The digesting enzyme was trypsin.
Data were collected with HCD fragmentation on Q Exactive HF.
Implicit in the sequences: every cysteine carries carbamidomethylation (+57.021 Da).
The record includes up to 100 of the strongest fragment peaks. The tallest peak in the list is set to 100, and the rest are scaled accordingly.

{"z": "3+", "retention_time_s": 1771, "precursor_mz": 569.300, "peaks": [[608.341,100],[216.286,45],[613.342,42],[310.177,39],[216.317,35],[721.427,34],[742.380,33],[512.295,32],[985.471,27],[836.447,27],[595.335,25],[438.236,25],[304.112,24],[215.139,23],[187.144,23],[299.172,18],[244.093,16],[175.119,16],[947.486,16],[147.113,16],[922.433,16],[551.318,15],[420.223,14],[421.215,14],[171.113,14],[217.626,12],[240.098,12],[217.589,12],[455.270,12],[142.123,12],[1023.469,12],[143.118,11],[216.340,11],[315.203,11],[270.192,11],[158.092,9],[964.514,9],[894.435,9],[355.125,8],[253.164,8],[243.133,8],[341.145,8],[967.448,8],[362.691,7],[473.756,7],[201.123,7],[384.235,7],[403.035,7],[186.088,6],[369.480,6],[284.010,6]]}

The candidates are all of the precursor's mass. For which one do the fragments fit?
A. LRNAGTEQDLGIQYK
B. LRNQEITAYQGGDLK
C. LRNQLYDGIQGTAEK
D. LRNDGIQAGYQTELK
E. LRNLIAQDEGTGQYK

Choice A (LRNAGTEQDLGIQYK).

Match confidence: very strong
Matched peaks:
147.11 → y1
310.18 → y2
438.24 → y3
551.32 → y4
608.34 → y5
721.43 → y6
836.45 → y7
964.51 → y8
270.19 → b2
384.24 → b3
455.27 → b4
512.30 → b5
613.34 → b6
742.38 → b7
985.47 → b9
420.22 → y3-H2O
421.22 → y3-NH3
947.49 → y8-NH3
473.76 → y8-H2O++
253.16 → b2-NH3
595.34 → b6-H2O
362.69 → b7-H2O++
967.45 → b9-H2O
143.12 → int. LG-CO
158.09 → int. NA-CO
171.11 → int. LG
186.09 → int. NA
244.09 → int. QD
299.17 → int. GIQ